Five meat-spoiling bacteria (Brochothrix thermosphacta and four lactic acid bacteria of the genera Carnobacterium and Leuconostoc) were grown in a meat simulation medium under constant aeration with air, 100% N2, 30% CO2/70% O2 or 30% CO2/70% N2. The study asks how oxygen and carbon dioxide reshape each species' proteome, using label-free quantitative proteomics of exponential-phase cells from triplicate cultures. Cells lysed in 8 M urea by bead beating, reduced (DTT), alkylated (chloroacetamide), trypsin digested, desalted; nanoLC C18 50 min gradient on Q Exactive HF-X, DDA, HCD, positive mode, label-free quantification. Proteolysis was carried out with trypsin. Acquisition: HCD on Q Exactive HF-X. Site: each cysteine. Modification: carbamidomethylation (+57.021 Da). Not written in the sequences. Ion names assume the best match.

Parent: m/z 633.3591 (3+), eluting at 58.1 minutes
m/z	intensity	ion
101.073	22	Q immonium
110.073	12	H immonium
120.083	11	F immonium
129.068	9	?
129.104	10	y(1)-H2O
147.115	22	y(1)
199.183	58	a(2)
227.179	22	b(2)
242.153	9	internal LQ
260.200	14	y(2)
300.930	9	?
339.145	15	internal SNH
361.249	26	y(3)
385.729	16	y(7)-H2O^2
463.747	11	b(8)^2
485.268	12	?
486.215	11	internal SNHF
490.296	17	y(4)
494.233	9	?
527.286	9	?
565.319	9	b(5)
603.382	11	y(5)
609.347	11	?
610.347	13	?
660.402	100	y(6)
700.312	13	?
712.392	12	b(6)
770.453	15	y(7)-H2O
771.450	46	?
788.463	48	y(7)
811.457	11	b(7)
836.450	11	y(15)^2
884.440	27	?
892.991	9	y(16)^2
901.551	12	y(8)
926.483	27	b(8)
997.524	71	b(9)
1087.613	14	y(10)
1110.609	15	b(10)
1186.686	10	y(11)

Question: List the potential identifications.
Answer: ILSNHFVDALQGLETLK 0.99

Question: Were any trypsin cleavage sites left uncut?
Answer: Missed sites: 0.

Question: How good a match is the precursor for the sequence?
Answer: +12.9 ppm, based on a calculated m/z of 633.3509.